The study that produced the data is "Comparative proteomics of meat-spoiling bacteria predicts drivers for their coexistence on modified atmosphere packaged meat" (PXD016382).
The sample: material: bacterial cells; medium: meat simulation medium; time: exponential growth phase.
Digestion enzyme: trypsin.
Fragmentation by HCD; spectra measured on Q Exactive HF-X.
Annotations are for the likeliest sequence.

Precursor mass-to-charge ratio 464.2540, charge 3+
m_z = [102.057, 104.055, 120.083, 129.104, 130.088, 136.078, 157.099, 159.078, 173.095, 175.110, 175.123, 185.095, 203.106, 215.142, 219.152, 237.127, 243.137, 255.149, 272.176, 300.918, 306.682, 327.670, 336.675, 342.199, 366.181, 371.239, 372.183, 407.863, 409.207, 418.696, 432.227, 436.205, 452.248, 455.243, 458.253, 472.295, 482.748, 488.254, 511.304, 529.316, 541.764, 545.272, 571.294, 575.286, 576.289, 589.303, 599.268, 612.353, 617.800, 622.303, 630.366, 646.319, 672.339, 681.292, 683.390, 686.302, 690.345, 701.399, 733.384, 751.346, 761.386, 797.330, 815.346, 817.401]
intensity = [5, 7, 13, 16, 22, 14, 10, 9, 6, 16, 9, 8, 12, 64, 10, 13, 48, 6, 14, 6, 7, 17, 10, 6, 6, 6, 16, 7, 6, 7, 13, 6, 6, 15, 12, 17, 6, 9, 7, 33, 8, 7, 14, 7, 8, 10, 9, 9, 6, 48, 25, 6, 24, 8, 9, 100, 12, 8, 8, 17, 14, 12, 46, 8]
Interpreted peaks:
y1: 175.12
y2: 272.18
y3: 371.24
y4: 472.30
y5: 529.32
y6: 630.37
y7: 701.40
y9++: 452.25
b4: 488.25
b5: 589.30
b6: 690.35
b7: 761.39
y2-NH3: 255.15
y5-H2O: 511.30
y6-H2O: 612.35
y6-H2O++: 306.68
y7-H2O: 683.39
y7-H2O++: 342.20
b5-H2O: 571.29
b6-H2O: 672.34
b6-H2O++: 336.68
precursor-H2O+++: 458.25
immonium E: 102.06
Shortlist:
1) RTETTTATGTVPR - 99%
Mods: none; Chemical formula: C56H99N19O22; Neutral mass: 1389.740 Da; Order taken from the database: R1-T4
Likely interfering peptide: IESYM[Oxidation]NR, charge 2, m/z 464.72; its peaks: b2 243.14, y3 436.21, y4 599.27, y5 686.30, y6 815.35